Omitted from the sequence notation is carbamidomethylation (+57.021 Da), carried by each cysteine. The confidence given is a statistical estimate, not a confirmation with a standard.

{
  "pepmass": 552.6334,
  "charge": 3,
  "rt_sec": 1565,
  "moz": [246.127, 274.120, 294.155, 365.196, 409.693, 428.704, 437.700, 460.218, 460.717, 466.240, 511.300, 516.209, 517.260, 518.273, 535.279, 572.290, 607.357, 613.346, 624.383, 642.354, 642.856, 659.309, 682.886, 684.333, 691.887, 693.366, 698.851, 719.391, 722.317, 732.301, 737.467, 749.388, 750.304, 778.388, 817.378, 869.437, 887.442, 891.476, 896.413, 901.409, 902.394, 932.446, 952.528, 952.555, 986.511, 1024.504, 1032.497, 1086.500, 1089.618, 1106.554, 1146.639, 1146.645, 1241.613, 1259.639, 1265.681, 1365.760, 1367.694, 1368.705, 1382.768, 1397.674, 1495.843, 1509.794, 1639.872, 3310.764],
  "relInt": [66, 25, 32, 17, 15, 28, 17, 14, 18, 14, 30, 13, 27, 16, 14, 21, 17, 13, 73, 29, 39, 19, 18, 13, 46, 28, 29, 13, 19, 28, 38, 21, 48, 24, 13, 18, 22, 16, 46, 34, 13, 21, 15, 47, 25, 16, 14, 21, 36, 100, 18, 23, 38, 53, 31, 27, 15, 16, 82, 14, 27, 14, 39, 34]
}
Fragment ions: 511.300 = y_4; 624.383 = y_5 +L; 737.467 = y_6 +L; 952.555 = y_9 +GGT; 1089.618 = y_10 +H; 1146.639 = y_11 +G; 642.354 = y_12++ +H; 1382.768 = y_13 +V; 691.887 = y_13++; 1495.843 = y_14 +I; 274.120 = b_2 +CI; 409.693 = b_8++; 460.218 = b_9++ +T; 1032.497 = b_10 +L; 1259.639 = b_12 +LN; 698.851 = b_13++ +H; 1509.794 = b_14 +L; 607.357 = y_5-NH3; 1265.681 = y_12-H2O; 682.886 = y_13-H2O++; 901.409 = b_9-H2O; 1241.613 = b_12-H2O; 246.127 = a_2; 294.155 = int. VHG; 365.196 = int. LNH; 642.856 = y_12++ iso1
Proposed peptides:
1. CIVHGHGGTLLNHLK	99%
Molecular formula: C72H118N24O19S; Mass error: +3.5 ppm; Matched intensity: 50%; Stretches of unproven order: none

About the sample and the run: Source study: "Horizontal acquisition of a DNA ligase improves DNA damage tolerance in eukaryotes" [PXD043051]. Species of origin: Adineta vaga. Recorded for this sample: material: whole animal soluble protein extract. Proteolysis: trypsin. The mass spectrometer was timsTOF Pro.